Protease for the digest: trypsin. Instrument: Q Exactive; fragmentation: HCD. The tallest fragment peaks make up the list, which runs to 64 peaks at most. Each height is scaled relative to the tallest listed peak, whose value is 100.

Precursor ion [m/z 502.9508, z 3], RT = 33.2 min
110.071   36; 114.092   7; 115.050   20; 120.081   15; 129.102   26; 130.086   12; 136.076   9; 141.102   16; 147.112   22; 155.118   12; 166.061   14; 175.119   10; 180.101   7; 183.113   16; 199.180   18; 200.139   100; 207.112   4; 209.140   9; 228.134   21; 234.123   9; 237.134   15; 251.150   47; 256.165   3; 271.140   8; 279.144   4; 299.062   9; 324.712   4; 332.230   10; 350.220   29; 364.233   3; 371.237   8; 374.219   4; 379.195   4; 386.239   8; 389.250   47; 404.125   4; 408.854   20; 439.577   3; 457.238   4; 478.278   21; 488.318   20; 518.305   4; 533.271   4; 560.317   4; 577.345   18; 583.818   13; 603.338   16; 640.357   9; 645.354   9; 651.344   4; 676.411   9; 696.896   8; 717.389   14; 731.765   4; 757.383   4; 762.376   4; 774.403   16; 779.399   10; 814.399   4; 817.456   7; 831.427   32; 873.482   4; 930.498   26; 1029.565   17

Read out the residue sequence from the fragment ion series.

The neutral mass of the precursor (m/z 502.9508, 3+) is 1505.831 Da.

The y ladder begins at 19.018 (water plus a proton) and is read from the C-terminus:
y1 147.112: +128.094 = K
y ion 389.250: +242.138 = a gap (could be E + L/I, or K + N, in either order)
y ion 488.318: +99.068 = V
y ion 603.338: +115.020 = D
y ion 717.389: +114.051 = N
y ion 774.403: +57.014 = G
y ion 831.427: +57.024 = G
y ion 930.498: +99.071 = V
y ion 1029.565: +99.067 = V
MH+ minus the last y ion: 477.27 = a stretch of undetermined residues

Here is the b series, read from the N-terminus and starting from a proton (1.007):
b2 228.134: +227.127 = a gap (could be A + R, or L/I + N, or Q + V, in either order)
b4 478.278: +250.144 = a gap (could be H + L/I, in either order)
b5 577.345: +99.067 = V
b6 676.411: +99.066 = V

From these steps alone: {227.127}{250.144}VVGGNDV{242.138}K.

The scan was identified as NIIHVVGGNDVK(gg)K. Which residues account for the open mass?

227.127 Da is NI, whose residues add up to 227.127.
250.144 Da is IH, whose residues add up to 250.143.
242.138 Da is K(gg), whose residues add up to 242.138.
Peptide mass: 1505.831 Da (calculated).

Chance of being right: 0.99
What each peak is: immonium H 110.071, GG internal 115.050, y1-H2O 129.102, y1-NH3 130.086, y1 147.112, a2 200.139, HV-CO internal 209.140, b2 228.134, HV internal 237.134, IH internal 251.150, VVG internal 256.165, IHV internal 350.220, IIH internal 364.233, y2-H2O 371.237, y6-NH3++ 379.195, y2 389.250, y8-NH3++ 457.238, b4 478.278, y3 488.318, b5-NH3 560.317, b5 577.345, y10++ 583.818, y4 603.338, y11++ 640.357, b6 676.411, y12++ 696.896, y5 717.389, y6-NH3 757.383, y6 774.403, y7-NH3 814.399, y7 831.427, y8 930.498, y9 1029.565